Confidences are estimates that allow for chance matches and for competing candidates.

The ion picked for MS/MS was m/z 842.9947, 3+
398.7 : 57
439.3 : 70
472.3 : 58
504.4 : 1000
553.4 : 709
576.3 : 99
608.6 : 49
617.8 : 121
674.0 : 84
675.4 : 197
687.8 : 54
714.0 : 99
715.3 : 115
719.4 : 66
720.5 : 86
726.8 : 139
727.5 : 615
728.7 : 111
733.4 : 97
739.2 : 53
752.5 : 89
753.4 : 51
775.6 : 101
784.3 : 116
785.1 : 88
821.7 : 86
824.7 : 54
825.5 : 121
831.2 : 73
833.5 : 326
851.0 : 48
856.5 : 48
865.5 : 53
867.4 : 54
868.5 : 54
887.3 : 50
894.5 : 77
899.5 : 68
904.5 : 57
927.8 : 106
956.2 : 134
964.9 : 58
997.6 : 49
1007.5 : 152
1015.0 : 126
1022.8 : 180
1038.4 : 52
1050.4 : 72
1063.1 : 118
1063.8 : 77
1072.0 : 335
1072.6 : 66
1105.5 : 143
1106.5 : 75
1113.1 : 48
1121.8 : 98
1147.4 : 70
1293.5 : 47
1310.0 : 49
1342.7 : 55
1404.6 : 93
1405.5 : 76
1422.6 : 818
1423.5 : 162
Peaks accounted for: 674.0 y5 | 894.5 y7 | 1105.5 y10 | 553.4 y10²⁺ | 617.8 y11²⁺ | 675.4 y12²⁺ | 1015.0 y19²⁺ | 1072.0 y21²⁺ | 1293.5 b14 | 1422.6 b15 | 927.8 b20²⁺ | 956.2 b21²⁺ | 576.3 y5-H3PO4 | 398.7 y7-H3PO4²⁺ | 1007.5 y10-H3PO4 | 504.4 y10-H3PO4²⁺ | 833.5 y16-H2O²⁺ | 851.0 y17-H3PO4²⁺ | 1063.1 y21-H2O²⁺ | 1404.6 b15-H2O | 1121.8 y22²⁺ or y23-H3PO4²⁺ | 1106.5 y10 isotope | 1405.5 b15-H2O isotope | 1423.5 b15 isotope
Peptide candidates: {"VSVVGGDDDGGGYDEPGGGYGS(ph)M(ox)QR": "very high, 98%"}
Modified residues: phosphorylation on S22 and oxidation on M23
Chemical formula: C99H148N29O45PS
Calculated monoisotopic mass: 2525.9642 Da
Error: -0.8 ppm
Matched intensity: 59%
Backbone bonds with an ion: 8 of 24
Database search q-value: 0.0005
Measured neutral mass: 2525.962 Da

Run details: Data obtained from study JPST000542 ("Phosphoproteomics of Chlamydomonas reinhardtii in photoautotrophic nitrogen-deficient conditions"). Phosphopeptide-enriched digests of Chlamydomonas cells analysed by LC-MS/MS on an LTQ Orbitrap. The sample: organism: Chlamydomonas reinhardtii; material: cells; genotype: wild type; medium: photoautotrophic, nitrogen-deficient, air with 5% CO2. Digested with trypsin. MS instrument: LTQ Orbitrap. Expect fragment mass errors of up to 0.5 m/z.